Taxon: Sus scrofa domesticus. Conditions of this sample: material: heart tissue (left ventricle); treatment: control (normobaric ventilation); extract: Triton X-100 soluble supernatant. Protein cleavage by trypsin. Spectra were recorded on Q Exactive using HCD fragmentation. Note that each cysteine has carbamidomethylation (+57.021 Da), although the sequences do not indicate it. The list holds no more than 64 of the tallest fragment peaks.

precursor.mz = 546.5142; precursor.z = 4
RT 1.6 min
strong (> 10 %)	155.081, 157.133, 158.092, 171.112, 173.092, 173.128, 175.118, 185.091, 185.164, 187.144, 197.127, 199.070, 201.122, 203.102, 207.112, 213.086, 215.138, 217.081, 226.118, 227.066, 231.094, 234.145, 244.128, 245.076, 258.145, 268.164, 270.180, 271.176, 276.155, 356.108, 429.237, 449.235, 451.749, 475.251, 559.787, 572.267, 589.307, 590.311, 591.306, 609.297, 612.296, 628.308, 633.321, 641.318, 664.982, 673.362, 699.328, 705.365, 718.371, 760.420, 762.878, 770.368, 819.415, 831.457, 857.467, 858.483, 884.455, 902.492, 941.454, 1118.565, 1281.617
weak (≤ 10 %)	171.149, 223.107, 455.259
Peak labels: [(276.155, "y2"), (475.251, "y4"), (718.371, "y6"), (831.457, "y7"), (902.492, "y8"), (451.749, "y8(2+)"), (1118.565, "y10"), (559.787, "y10(2+)"), (1281.617, "y11"), (641.318, "y11(2+)"), (705.365, "y12(2+)"), (762.878, "y13(2+)"), (819.415, "y14(2+)"), (941.454, "y16(2+)"), (173.092, "b2"), (258.145, "y2-H2O"), (572.267, "y5-H2O"), (155.081, "b2-H2O")]
Plausible peptides:
1. ATEDELDKYSEALKDAQEK [99%]
PTMs: none | Formula: C92H147N23O38 | Calculated mass: 2182.0277 Da | Precursor error: -0.0 ppm | Share of listed intensity explained: 26% | Order not fixed by the main ion series: A1-T2, D4-E5, S10-E11, K14-D15, A16-Q17, E18-K19